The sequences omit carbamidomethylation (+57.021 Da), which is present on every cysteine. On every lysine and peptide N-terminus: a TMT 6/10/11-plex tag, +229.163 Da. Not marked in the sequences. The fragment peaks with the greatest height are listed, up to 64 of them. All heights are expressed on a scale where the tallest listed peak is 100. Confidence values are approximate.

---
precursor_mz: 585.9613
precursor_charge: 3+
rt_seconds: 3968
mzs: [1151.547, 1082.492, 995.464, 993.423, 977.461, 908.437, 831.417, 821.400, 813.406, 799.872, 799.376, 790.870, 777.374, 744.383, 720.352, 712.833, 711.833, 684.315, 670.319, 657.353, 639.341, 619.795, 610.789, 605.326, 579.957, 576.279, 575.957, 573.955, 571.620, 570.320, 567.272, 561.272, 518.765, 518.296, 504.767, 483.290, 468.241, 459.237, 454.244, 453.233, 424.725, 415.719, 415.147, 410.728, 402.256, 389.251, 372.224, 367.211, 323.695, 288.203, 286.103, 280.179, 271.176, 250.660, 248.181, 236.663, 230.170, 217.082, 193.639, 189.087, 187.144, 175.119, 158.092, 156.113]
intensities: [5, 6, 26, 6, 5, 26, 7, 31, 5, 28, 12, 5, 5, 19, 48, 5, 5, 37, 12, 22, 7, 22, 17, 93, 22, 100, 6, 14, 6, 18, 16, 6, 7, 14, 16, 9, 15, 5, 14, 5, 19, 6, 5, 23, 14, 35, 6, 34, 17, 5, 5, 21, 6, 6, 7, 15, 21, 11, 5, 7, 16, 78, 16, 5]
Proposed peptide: RNSSSSSTDSETLR
Probability: 99%
Alternative assignments: nothing close
Modifications: only the fixed ones; Theoretical neutral mass: 1754.8598 Da; Precursor error: +1.3 ppm; Share of listed intensity explained: 71%; Bonds covered: 12 of 13; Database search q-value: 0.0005; Protein: Synaptotagmin-like protein 2 (SYTL2, Q9HCH5); Taxon: Homo sapiens; Stretches of unproven order: none
Peak annotations: 158.092: y1-NH3; 175.119: y1; 189.087: ST internal; 193.639: b1 2+; 217.082: TD internal; 230.170: tag ion; 250.660: b2 2+; 271.176: y2-NH3; 288.203: y2; 372.224: y3-NH3; 389.251: y3; 415.719: b6-H2O 2+; 424.725: b6 2+; 459.237: b7-H2O 2+; 468.241: b7 2+; 483.290: b2-NH3; 518.296: y4; 518.765: b8 2+; 567.272: b9-H2O 2+; 570.320: b3-NH3; 576.279: b9 2+; 579.957: precursor-H2O 3+; 605.326: y5; 610.789: b10-H2O 2+; 619.795: b10 2+; 657.353: b4-NH3; 684.315: b11 2+; 720.352: y6; 744.383: b5-NH3; 821.400: y7; 831.417: b6-NH3; 908.437: y8; 977.461: y9-H2O; 995.464: y9; 1082.492: y10; 1151.547: b9

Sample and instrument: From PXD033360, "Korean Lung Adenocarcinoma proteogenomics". The sample was sourced from Homo sapiens. Recorded for this sample: material: lung tissue; clinical group: never-smoker lung adenocarcinoma without EGFR or ALK alteration; extract: tryptic peptides, high-pH reversed-phase fraction, global proteome; fraction: 7. The peptides result from digestion with trypsin. Acquisition: HCD on Q Exactive.